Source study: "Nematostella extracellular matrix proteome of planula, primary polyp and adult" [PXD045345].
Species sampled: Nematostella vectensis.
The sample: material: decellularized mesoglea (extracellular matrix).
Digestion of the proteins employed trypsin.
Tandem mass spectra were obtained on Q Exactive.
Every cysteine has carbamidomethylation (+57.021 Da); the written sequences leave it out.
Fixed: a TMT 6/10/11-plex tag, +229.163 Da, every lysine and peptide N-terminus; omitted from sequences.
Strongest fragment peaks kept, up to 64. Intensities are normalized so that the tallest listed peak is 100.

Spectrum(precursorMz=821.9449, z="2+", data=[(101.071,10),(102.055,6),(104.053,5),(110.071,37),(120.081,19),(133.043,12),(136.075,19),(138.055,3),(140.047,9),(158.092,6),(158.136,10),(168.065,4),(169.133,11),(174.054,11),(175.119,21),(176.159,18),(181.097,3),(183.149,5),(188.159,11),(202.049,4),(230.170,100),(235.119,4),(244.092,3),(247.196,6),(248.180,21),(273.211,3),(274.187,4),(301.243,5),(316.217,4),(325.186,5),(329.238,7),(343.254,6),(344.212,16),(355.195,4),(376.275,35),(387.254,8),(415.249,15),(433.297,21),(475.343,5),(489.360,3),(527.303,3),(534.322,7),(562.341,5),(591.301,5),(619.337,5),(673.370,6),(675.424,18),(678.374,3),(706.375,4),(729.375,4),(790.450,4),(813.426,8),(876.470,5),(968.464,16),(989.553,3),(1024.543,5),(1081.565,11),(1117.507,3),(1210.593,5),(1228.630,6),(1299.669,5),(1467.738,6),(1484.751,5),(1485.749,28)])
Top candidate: NAFGSFDLEGK
Match confidence: 0.99
Precursor error: -1.0 ppm
Intensity explained: 48%
Bonds covered: 9 of 10
Source protein: EF-hand domain-containing protein (NEMVEDRAFT_v1g184228, A7S0P5)
Location: 81-91
Species: Nematostella vectensis
Measured neutral mass: 1641.875 Da
Stretches of unproven order: F3-G4
Fragment matches: E immonium = 102.055, F immonium = 120.081, whole tag = 230.170, a1 = 316.217, b1 = 344.212, y1 = 376.275, a2 = 387.254, b2 = 415.249, y2 = 433.297, a3 = 534.322, y3 = 562.341, b4 = 619.337, y4 = 675.424, a5 = 678.374, b5 = 706.375, y5 = 790.450, p-17^2 = 813.426, b7 = 968.464, y7 = 1024.543, b8 = 1081.565, b9 = 1210.593, y9 = 1228.630, y10 = 1299.669